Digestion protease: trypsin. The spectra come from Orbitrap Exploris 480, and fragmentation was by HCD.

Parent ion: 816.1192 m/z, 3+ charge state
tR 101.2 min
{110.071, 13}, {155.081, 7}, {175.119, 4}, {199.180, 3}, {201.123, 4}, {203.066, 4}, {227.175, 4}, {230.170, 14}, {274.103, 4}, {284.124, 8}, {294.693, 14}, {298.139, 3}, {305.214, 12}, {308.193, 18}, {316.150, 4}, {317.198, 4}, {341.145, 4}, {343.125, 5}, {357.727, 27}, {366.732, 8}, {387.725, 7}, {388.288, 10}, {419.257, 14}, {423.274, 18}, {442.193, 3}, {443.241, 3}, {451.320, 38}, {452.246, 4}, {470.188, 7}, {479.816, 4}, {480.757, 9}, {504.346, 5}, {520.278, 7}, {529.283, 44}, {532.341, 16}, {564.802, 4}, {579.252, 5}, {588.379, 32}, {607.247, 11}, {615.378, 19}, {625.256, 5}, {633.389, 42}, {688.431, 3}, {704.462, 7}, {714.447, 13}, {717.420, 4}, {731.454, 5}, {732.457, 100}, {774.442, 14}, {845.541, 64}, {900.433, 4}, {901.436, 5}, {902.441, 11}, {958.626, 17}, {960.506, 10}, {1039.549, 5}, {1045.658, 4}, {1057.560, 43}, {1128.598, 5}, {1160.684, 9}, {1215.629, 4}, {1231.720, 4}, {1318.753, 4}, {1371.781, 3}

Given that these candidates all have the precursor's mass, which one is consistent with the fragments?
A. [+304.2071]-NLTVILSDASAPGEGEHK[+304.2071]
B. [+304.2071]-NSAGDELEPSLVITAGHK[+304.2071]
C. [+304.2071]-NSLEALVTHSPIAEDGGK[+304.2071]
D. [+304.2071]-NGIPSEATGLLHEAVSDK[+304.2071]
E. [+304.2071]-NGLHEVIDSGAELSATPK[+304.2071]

Result: A, [+304.2071]-NLTVILSDASAPGEGEHK[+304.2071]. How many b and y ions does each candidate match? 24 for A, 5 for B, 2 for C, 2 for D and 2 for E.

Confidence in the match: 99%
Fragment matches:
110.071 → H immonium
155.081 → internal PG
199.180 → internal IL-28
201.123 → internal TV
203.066 → internal SD
227.175 → internal IL
274.103 → internal SDA
284.124 → internal PGE
294.693 → y2^2
298.139 → internal LSD-18
305.214 → intact tag
316.150 → internal LSD
341.145 → internal PGEG
387.725 → y4^2
419.257 → b1
443.241 → y5-18^2
451.320 → y1
452.246 → y5^2
470.188 → internal PGEGE
480.757 → y6^2
504.346 → a2
520.278 → y7-18^2
529.283 → y7^2
532.341 → b2
564.802 → y8^2
588.379 → y2
607.247 → internal PGEGEH
615.378 → b3-18
633.389 → b3
704.462 → a4
714.447 → b4-18
717.420 → y3
732.457 → b4
774.442 → y4
845.541 → b5
958.626 → b6
960.506 → y6
1039.549 → y7-18
1045.658 → b7
1057.560 → y7
1128.598 → y8
1160.684 → b8
1215.629 → y9
1231.720 → b9
1318.753 → b10
1371.781 → b11-18